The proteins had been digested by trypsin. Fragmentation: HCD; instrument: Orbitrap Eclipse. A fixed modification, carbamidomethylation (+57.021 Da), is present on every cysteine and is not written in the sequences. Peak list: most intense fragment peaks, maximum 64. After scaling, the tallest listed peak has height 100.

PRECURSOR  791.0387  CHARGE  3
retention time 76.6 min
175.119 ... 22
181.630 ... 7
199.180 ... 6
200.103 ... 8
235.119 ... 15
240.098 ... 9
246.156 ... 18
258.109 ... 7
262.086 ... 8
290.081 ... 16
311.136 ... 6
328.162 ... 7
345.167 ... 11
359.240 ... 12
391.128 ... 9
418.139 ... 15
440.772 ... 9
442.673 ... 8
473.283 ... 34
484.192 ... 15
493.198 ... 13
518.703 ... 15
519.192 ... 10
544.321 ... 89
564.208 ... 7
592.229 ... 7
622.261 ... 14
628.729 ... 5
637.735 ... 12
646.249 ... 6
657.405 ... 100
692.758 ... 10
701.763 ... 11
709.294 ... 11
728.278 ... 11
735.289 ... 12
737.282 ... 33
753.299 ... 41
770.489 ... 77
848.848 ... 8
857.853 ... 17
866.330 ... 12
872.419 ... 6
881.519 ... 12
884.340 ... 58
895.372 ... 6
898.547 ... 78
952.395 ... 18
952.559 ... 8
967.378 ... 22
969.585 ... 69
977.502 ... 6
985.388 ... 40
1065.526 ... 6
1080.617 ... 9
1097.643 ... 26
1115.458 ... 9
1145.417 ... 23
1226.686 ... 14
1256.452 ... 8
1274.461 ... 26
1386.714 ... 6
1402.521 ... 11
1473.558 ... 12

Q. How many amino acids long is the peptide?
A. 21 residues.

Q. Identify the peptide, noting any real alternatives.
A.
1. HPQGDSMMTCEQAQLLANLAR (confident)

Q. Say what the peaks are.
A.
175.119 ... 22 y1
181.630 ... 7 n/a
199.180 ... 6 n/a
200.103 ... 8 int(QA)
235.119 ... 15 b2
240.098 ... 9 int(EQ-18)
246.156 ... 18 y2
258.109 ... 7 int(EQ)
262.086 ... 8 int(TC)
290.081 ... 16 int(CE)
311.136 ... 6 n/a
328.162 ... 7 int(QAQ)
345.167 ... 11 b3-18
359.240 ... 12 y3
391.128 ... 9 int(TCE)
418.139 ... 15 int(CEQ)
440.772 ... 9 n/a
442.673 ... 8 b8^2+
473.283 ... 34 y4
484.192 ... 15 b9-18^2+
493.198 ... 13 b9^2+
518.703 ... 15 n/a
519.192 ... 10 n/a
544.321 ... 89 y5
564.208 ... 7 b10-18^2+
592.229 ... 7 n/a
622.261 ... 14 b6
628.729 ... 5 b11-18^2+
637.735 ... 12 b11^2+
646.249 ... 6 n/a
657.405 ... 100 y6
692.758 ... 10 b12-18^2+
701.763 ... 11 b12^2+
709.294 ... 11 n/a
728.278 ... 11 b13-18^2+
735.289 ... 12 b7-18
737.282 ... 33 b13^2+
753.299 ... 41 b7
770.489 ... 77 y7
848.848 ... 8 b15-18^2+
857.853 ... 17 b15^2+
866.330 ... 12 b8-18
872.419 ... 6 n/a
881.519 ... 12 y8-17
884.340 ... 58 b8
895.372 ... 6 n/a
898.547 ... 78 y8
952.395 ... 18 n/a
952.559 ... 8 y9-17
967.378 ... 22 b9-18
969.585 ... 69 y9
977.502 ... 6 n/a
985.388 ... 40 b9
1065.526 ... 6 n/a
1080.617 ... 9 y10-17
1097.643 ... 26 y10
1115.458 ... 9 n/a
1145.417 ... 23 b10
1226.686 ... 14 y11
1256.452 ... 8 b11-18
1274.461 ... 26 b11
1386.714 ... 6 y12
1402.521 ... 11 b12
1473.558 ... 12 b13

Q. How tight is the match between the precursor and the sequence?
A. Referenced to the computed m/z of 791.0366, the error is +2.7 ppm.